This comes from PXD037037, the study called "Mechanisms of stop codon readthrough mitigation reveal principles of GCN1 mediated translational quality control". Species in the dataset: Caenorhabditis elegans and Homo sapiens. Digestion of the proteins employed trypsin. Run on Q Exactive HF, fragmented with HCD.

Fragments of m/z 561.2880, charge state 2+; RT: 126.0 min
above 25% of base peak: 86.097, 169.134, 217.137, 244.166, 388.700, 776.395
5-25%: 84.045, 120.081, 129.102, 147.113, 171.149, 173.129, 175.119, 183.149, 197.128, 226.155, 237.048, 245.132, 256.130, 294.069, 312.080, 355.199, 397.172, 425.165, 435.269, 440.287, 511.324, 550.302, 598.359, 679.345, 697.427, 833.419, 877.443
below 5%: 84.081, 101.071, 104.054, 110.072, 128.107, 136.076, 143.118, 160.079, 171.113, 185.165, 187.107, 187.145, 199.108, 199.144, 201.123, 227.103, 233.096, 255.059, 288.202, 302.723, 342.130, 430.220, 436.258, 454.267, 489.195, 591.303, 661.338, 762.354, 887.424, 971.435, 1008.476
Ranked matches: {"LMTPEDFIR": 0.99}
Modified residues: none
Chemical formula: C50H80N12O15S
Precursor error: +2.5 ppm
Bonds covered: 8 of 8
From protein: Probable calcium-binding mitochondrial carrier K02F3.2 (K02F3.2, Q21153)
Taxon: Caenorhabditis elegans
Identified fragments: immonium E-18 = 84.045, immonium L/I = 86.097, immonium M = 104.054, immonium F = 120.081, TP-28 internal = 171.113, y(1) = 175.119, TP internal = 199.108, a(2) = 217.137, PE internal = 227.103, MT internal = 233.096, b(2) = 245.132, y(2) = 288.202, PED internal = 342.130, y(6)^2 = 388.700, y(7)-18^2 = 430.220, y(3) = 435.269, PEDF internal = 489.195, y(4) = 550.302, y(5)-18 = 661.338, y(5) = 679.345, y(6) = 776.395, y(7) = 877.443, y(8) = 1008.476